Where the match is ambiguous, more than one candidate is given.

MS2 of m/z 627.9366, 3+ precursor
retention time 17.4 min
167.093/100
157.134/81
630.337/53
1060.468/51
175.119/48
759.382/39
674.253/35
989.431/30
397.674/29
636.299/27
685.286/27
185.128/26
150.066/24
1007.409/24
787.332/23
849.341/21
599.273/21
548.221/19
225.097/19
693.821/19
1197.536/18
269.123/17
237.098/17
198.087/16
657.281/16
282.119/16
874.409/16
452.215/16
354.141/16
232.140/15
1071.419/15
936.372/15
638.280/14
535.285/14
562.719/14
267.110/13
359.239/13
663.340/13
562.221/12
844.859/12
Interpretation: [Carbamidomethyl]-HSHEHHADDEPC[Carbamidomethyl]VVR
Match probability: 0.20
Runners-up: H[Carbamidomethyl]SHEHHADDEPC[Carbamidomethyl]VVR (0.10); HSH[Carbamidomethyl]EHHADDEPC[Carbamidomethyl]VVR (0.05)
Same sequence; the site is what is uncertain.
Ion assignments under the best match: 167.093 -> a1, 175.119 -> y1, 225.097 -> SH internal, 267.110 -> HE internal, 282.119 -> b2, 354.141 -> SHE internal, 548.221 -> b4, 562.221 -> b9^2+, 562.719 -> b9^2+ isotope, 599.273 -> y10^2+, 630.337 -> y5, 657.281 -> a5, 685.286 -> b5, 759.382 -> y6, 874.409 -> y7, 989.431 -> y8, 1060.468 -> y9, 1197.536 -> y10

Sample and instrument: In terms of species, the sample is from Escherichia coli. Proteolytic enzyme: trypsin. For these measurements the instrument was Q Exactive and fragmentation was done by HCD.